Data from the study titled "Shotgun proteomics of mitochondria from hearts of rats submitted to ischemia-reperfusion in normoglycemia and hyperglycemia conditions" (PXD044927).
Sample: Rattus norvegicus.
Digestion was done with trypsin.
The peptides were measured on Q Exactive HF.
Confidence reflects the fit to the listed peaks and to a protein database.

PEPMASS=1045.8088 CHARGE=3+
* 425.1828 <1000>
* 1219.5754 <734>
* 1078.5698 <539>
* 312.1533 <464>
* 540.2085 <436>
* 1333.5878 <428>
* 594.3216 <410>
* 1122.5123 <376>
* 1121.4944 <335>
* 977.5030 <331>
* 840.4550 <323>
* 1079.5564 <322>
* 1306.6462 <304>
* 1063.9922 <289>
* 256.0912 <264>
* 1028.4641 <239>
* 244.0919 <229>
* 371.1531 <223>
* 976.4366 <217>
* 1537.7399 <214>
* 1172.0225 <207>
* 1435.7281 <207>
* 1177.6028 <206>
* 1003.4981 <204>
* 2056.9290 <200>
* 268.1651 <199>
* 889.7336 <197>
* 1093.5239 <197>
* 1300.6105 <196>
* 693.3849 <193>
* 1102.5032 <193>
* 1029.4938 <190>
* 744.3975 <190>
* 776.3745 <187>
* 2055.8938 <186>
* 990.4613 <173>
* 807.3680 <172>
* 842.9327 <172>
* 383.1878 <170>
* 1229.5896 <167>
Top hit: DSAPVC[Nethylmaleimide]PVDASGC[Nethylmaleimide]FTEEVTHFVGQYVK - 0.90
Modified residues: N-ethylmaleimide on C6 and N-ethylmaleimide on C13; Calculated monoisotopic mass: 3134.4001 Da; Error: +1.4 ppm; Share of listed intensity explained: 65%; Bond coverage: 13 of 26; Protein match: Isoleucine--tRNA ligase, cytoplasmic (Iars1, F1LS86); Position in protein: 345-371; Order taken from the database: D1-P4, P7-V8, S11-T15, E17-V18, G23-K27
Assigned peaks: b3-18 256.0912 | APV internal 268.1651 | PVD internal 312.1533 | b4 371.1531 | PVDA internal 383.1878 | PVC[Nethylmaleimide] internal 425.1828 | C[Nethylmaleimide]PVD internal 540.2085 | y5 594.3216 | y6 693.3849 | y7 840.4550 | y16-17(2+) 976.4366 | y8 977.5030 | y17(2+) 1028.4641 | y18(2+) 1063.9922 | y9 1078.5698 | y19(2+) 1121.4944 | y21(2+) 1219.5754 | y11 1306.6462 | y22(2+) 1333.5878 | y12 1435.7281 | y17 2055.8938